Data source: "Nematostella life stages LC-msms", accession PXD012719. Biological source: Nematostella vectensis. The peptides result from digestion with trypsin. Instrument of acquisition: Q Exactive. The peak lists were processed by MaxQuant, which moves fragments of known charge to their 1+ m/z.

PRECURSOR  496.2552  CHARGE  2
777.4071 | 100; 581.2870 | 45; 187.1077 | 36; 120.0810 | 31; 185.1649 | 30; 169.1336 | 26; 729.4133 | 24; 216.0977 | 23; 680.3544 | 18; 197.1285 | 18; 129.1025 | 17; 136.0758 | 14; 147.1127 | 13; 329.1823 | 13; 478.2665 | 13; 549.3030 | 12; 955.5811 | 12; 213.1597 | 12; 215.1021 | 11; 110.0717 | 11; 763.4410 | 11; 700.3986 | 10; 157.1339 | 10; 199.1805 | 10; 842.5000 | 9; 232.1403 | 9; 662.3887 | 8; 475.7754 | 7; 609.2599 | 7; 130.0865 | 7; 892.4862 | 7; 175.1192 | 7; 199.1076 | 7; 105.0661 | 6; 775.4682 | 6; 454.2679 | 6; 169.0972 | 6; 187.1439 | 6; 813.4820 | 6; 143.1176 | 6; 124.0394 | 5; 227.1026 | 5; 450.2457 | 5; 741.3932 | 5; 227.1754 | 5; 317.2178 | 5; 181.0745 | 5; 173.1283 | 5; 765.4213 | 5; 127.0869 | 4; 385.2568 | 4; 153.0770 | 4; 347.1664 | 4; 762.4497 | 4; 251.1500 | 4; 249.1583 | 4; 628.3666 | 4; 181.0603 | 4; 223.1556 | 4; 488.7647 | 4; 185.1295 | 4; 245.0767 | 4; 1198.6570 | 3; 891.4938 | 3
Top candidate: DVPVMQFR
Probability: 98%
Lower-ranked matches: none in contention
Mods: none
Share of listed intensity explained: 35%
Backbone bonds with an ion: 5 of 7
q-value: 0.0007
From protein: Coatomer subunit alpha (NEMVEDRAFT_v1g187173, A7S9A4)
Residues: 353-360
Observed mass: 990.496 Da
Stretches of unproven order: D1-V2, Q6-F7
Marked peaks:
| m/z | ion |
|---|---|
| 120.0810 | imm F |
| 175.1192 | y_1 |
| 187.1077 | a_2 |
| 215.1021 | b_2 |
| 450.2457 | y_3 |
| 581.2870 | y_4 |
| 680.3544 | y_5 |
| 777.4071 | y_6 |